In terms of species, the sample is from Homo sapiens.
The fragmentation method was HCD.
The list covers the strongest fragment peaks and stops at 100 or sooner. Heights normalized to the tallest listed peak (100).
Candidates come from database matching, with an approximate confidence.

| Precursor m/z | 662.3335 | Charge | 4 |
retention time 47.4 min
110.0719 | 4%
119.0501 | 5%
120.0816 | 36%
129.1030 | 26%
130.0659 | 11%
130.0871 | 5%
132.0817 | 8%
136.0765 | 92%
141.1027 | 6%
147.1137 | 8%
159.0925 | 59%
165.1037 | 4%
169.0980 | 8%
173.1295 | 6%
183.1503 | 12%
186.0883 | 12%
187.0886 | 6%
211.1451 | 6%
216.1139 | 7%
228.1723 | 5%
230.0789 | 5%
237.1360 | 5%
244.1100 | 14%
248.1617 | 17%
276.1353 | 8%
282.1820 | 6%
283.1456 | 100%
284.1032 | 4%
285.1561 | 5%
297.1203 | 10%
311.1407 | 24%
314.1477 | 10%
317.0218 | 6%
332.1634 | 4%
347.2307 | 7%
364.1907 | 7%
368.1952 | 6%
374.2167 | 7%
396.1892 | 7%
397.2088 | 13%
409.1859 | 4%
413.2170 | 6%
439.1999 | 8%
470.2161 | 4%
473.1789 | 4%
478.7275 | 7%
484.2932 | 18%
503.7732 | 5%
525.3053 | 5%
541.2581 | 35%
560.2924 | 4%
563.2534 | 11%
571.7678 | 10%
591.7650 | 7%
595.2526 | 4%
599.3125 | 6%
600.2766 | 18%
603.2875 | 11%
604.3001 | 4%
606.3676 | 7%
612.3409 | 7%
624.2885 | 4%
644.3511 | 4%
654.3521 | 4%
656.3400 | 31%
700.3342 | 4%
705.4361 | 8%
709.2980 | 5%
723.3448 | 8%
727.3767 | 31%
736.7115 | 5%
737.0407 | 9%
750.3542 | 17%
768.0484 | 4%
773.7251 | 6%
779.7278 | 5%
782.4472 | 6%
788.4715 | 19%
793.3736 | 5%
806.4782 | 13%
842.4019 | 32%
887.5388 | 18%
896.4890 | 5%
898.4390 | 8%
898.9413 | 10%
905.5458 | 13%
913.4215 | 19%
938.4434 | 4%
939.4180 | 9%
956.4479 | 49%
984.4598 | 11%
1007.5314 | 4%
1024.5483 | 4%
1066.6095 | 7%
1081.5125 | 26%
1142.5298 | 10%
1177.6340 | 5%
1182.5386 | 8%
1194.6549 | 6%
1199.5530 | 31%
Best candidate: YFQGQVKPIADSLGWNDAGDHVTK, 99%
PTMs: none
Chemical formula: C119H176N32O37
Matched intensity: 68%
Bond coverage: 17 of 23
Protein's organism: Homo sapiens
Neutral mass: 2645.305 Da
Order taken from the database: Y1-F2, G4-V6, P8-I9, A10-D11, S12-L13
Peaks accounted for: y1+ +K 147.1137, y2+ +T 248.1617, y3+ +V 347.2307, y4+ +H 484.2932, y5+ +D 599.3125, y6+ +G 656.3400, y7+ +A 727.3767, y7++ 364.1907, y8+ +D 842.4019, y9+ +N 956.4479, y9++ 478.7275, y10+ +W 1142.5298, y10++ 571.7678, y11+ +G 1199.5530, y11++ 600.2766, y13++ +SL 700.3342, y15++ +AD 793.3736, y17++ +PI 898.4390, y21+++ 736.7115, b2+ +YF 311.1407, b3+ +Q 439.1999, b6+ +GQV 723.3448, y1-H2O+ 129.1030, y1-NH3+ 130.0871, y9-H2O+ 938.4434, y9-NH3+ 939.4180, y9-NH3++ 470.2161, y10-NH3++ 563.2534, y11-NH3++ 591.7650, a2+ 283.1456, internal PI-CO 183.1503, internal QG 186.0883, internal PI 211.1451, internal GW-CO 216.1139, internal VK 228.1723, internal ND 230.0789, internal HV 237.1360, internal GW 244.1100, internal FQ 276.1353, internal PIA 282.1820, internal GQV 285.1561, internal QGQ 314.1477, internal PIAD 397.2088, internal GDHV 409.1859, internal QGQV 413.2170, internal GWND 473.1789, imm H 110.0719, imm F 120.0816, imm Y 136.0765, imm W 159.0925, y21+++ M+1 737.0407, y17++ M+1 898.9413